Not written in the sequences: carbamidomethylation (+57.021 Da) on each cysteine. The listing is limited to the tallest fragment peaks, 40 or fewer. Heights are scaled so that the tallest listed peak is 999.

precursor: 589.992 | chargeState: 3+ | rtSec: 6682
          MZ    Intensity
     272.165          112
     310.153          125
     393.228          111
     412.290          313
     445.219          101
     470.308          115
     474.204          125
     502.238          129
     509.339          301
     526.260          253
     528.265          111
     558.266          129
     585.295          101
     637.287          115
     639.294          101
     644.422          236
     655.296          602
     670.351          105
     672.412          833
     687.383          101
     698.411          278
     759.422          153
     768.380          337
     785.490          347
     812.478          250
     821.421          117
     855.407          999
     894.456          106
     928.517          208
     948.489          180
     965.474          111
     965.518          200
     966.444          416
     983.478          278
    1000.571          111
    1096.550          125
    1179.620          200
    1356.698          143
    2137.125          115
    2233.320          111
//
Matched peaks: 412.290 b4, 509.339 b5, 526.260 y4, 637.287 y5-18, 655.296 y5, 672.412 b6, 768.380 y6, 785.490 b7, 855.407 y7, 965.474 y8-18, 966.444 y8-17, 983.478 y8, 1000.571 b9, 1096.550 y9
Peptide matches:
#1 KVALPYLQSIEDTYK [99%]
PTMs: none
Explained intensity: 58%
Cleavages seen: 8 of 14
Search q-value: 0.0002
Protein's organism: Xenopus laevis
Precursor neutral mass: 1766.954 Da
Stretches of unproven order: K1-L4, D12-K15

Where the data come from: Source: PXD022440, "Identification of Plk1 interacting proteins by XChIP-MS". Sample species: Xenopus laevis. Sample details: material: chromatin immunoprecipitate from sperm nuclei replicated in egg extract; extract: formaldehyde cross-linked chromatin immunoprecipitation, in-gel tryptic digest. Proteolysis: trypsin. Instrument for these spectra: TripleTOF 4600.